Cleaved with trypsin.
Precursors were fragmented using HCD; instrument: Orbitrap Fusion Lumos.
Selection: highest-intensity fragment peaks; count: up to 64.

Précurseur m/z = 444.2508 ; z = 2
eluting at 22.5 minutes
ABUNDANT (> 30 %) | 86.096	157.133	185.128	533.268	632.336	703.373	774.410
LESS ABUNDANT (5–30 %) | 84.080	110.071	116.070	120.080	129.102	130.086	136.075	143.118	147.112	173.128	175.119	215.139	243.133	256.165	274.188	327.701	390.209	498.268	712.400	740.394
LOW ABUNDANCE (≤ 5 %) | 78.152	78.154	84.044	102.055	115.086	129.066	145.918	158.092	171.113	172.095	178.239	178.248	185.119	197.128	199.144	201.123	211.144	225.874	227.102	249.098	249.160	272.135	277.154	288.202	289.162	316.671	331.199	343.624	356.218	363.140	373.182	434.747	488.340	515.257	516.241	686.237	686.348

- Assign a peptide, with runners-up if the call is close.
  LAAVE(+14.02)TNR, probability 90%

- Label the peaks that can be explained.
  y6 (703.373), L/I immonium (86.096), b2 (185.128), y4 (533.268), a2 (157.133), y7 (774.410), y5 (632.336), b3 (256.165), AV-CO internal (143.118), y3 (390.209), y1 (175.119), VE(+14.02)-CO internal (215.139), VE(+14.02) internal (243.133), AV internal (171.113), y5++ (316.671), y4-NH3 (516.241), y2-NH3 (272.135), y1-NH3 (158.092), y2 (289.162), y4-H2O (515.257), y6-NH3 (686.348), y3-NH3 (373.182)

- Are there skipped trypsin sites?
  No.